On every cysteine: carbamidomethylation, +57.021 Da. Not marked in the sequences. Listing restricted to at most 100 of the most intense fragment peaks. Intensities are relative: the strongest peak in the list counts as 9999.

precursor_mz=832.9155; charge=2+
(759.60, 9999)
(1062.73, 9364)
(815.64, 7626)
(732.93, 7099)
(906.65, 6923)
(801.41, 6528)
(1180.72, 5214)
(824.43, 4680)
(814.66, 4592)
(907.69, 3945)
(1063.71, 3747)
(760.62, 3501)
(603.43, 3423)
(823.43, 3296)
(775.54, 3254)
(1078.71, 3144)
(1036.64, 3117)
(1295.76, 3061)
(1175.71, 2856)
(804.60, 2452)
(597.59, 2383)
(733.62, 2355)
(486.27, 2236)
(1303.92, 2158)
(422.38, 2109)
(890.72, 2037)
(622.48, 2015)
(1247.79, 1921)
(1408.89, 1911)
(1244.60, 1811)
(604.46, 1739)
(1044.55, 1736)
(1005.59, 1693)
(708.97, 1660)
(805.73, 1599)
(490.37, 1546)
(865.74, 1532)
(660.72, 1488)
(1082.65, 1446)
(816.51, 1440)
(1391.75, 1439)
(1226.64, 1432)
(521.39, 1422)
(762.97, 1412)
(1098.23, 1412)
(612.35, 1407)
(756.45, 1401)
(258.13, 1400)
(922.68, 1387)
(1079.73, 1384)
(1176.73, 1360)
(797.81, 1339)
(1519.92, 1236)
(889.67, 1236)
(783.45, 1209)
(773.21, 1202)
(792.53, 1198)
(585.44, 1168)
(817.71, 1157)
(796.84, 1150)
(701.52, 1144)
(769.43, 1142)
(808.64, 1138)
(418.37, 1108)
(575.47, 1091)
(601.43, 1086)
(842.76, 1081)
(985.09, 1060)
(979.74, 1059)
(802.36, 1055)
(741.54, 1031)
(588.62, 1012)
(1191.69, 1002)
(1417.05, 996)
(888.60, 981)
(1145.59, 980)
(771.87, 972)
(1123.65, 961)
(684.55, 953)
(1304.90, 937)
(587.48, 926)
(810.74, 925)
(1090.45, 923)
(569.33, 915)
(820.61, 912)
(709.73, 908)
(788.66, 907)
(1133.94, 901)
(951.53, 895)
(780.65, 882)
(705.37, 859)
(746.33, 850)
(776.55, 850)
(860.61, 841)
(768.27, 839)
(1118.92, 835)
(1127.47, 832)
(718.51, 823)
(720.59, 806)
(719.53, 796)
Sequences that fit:
#1 TM[Oxidation]LQIGVMPM[Oxidation]LNER: almost certain, 98%
Mods: oxidation on M2 and oxidation on M10
Calculated monoisotopic mass: 1663.8096 Da
Matched intensity: 36%
Bond coverage: 8 of 13
Protein match: Phospholipid transfer protein (PLTP, P55058)
Protein's organism: Homo sapiens
Observed mass: 1663.816 Da
Order taken from the database: T1-M2, P9-L11, N12-R14
Matched peaks: {"y3 +NER": 418.37, "y6 +PM[Oxidation]L": 775.54, "y7 +M": 906.65, "y8 +V": 1005.59, "y9 +G": 1062.73, "y10 +I": 1175.71, "y10++": 588.62, "y11 +Q": 1303.92, "y12 +L": 1417.05, "b4": 490.37, "b5 +I": 603.43, "b7 +GV": 759.60, "b8 +M": 890.72, "b11 +PM[Oxidation]L": 1247.79, "y7-H2O": 888.60, "b5-H2O": 585.44, "b7-H2O": 741.54, "a5": 575.47, "precursor-H2O++": 823.43, "b5 isotope": 604.46, "b7 isotope": 760.62, "y6 isotope": 776.55, "y7 isotope": 907.69, "y9 isotope": 1063.71, "y10 isotope": 1176.73, "y11 isotope": 1304.90}

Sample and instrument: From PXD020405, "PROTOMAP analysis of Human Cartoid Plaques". Sample organism: Homo sapiens. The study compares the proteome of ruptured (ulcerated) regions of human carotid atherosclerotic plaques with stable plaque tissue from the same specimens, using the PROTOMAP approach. The enzyme used for digestion was trypsin. The fragmentation method was CID. MS2 resolution: low (0.5 m/z tolerance).